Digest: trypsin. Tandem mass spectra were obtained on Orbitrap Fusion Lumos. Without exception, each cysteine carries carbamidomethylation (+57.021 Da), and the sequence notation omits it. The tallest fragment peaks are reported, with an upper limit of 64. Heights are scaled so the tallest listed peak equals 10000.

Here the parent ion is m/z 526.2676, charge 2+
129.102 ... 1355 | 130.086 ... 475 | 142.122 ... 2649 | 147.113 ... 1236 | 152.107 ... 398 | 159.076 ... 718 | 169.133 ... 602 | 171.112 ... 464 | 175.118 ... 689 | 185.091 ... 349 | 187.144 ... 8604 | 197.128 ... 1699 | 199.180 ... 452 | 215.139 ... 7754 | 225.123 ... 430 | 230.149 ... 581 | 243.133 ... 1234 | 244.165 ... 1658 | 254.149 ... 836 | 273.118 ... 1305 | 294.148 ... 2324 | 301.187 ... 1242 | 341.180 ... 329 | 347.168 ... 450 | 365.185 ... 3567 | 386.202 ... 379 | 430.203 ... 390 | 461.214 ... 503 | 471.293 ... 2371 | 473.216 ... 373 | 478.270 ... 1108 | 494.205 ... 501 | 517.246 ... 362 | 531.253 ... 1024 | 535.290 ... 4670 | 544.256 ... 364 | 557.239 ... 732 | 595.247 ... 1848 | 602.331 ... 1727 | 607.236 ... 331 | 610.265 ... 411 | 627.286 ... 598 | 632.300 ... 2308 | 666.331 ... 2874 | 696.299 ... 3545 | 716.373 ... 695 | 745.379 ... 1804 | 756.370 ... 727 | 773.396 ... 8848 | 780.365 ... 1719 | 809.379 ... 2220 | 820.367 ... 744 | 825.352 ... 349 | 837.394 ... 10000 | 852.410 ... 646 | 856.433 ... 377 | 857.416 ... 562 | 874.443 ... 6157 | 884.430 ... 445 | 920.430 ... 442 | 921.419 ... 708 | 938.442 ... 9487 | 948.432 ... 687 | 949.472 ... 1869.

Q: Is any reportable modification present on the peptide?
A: The answer is yes: oxidation on M9.

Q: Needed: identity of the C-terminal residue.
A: K (lysine).

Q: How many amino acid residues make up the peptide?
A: Its length is 10 residues.

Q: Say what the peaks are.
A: 129.102 = y1-H2O+; 130.086 = y1-NH3+; 147.113 = y1+; 159.076 = TG internal; 171.112 = GL internal; 187.144 = a2+; 197.128 = b2-H2O+; 215.139 = b2+; 230.149 = y2-CH4SO+; 244.165 = a3+; 254.149 = b3-H2O+; 273.118 = TGN internal; 294.148 = y2+; 301.187 = y3-CH4SO+; 365.185 = y3+; 386.202 = b4+; 461.214 = y9-NH3++; 471.293 = y5-CH4SO+; 478.270 = y4+; 517.246 = b5+; 535.290 = y5+; 557.239 = b6-NH3+; 602.331 = y6-CH4SO+; 666.331 = y6+; 716.373 = y7-CH4SO+; 773.396 = y8-CH4SO+; 820.367 = y8-NH3+; 837.394 = y8+; 874.443 = y9-CH4SO+; 920.430 = y9-H2O+; 921.419 = y9-NH3+; 938.442 = y9+

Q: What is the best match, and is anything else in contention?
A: ITGNMGLAM[Oxidation]K, probability 0.99